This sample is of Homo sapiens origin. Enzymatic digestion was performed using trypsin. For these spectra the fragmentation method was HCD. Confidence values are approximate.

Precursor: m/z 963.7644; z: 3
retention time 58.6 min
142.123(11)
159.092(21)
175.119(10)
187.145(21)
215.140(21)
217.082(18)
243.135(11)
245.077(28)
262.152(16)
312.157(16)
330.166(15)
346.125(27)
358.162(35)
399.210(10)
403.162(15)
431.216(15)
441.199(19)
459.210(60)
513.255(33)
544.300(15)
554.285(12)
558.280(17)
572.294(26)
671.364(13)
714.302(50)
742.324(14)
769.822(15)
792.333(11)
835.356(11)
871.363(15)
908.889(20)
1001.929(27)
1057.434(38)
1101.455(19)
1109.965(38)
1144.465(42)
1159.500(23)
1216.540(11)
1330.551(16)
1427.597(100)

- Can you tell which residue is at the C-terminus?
  Arginine, i.e. R.

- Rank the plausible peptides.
  LTDELVSEWFNQPWSGEENDNHSR
Conf.: near certain
Not ruled out: none

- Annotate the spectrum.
  159.092 (Imm-W), 175.119 (y1), 187.145 (a2), 215.140 (b2), 217.082 (int TD), 243.135 (int EL), 245.077 (int DE), 262.152 (y2), 312.157 (b3-H2O), 330.166 (b3), 346.125 (int TDE), 358.162 (int DEL), 399.210 (y3), 403.162 (int SEW), 431.216 (a4), 441.199 (b4-H2O), 459.210 (b4), 513.255 (y4), 544.300 (a5), 554.285 (b5-H2O), 572.294 (b5), 671.364 (b6), 714.302 (y12++), 742.324 (y6), 769.822 (y13-NH3++), 835.356 (y14++), 871.363 (y7), 908.889 (y15++), 1001.929 (y16++), 1057.434 (y9), 1101.455 (y18-NH3++), 1109.965 (y18++), 1144.465 (y10), 1159.500 (y19++), 1330.551 (y11), 1427.597 (y12)